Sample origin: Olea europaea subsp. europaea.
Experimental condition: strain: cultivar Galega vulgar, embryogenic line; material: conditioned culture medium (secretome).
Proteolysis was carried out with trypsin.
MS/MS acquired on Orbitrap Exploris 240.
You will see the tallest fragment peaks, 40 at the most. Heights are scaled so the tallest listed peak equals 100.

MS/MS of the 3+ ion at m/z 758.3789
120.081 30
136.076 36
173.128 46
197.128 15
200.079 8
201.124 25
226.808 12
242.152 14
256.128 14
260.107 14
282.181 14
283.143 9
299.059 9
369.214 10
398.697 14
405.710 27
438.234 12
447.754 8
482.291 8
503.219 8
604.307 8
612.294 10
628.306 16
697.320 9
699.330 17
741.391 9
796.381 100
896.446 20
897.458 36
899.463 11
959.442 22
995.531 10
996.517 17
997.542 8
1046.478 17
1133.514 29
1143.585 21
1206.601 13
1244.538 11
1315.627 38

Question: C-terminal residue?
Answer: Lysine (K)

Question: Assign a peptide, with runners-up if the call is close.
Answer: VC(+57.02)SPLALSALQSSYPSSSGSFK
Conf.: 99%
Alternative assignments: none in contention

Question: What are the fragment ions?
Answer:
imm. F: 120.08
imm. Y: 136.08
int LS-CO: 173.13
int LS: 201.12
int LQ: 242.15
b2: 260.11
int PLA: 282.18
int SPLA: 369.21
y8++: 398.70
y4: 438.23
y6: 612.29
b6: 628.31
y7: 699.33
b7: 741.39
y8: 796.38
b9: 899.46
y9: 959.44
y10: 1046.48
y11: 1133.51
y12-NH3: 1244.54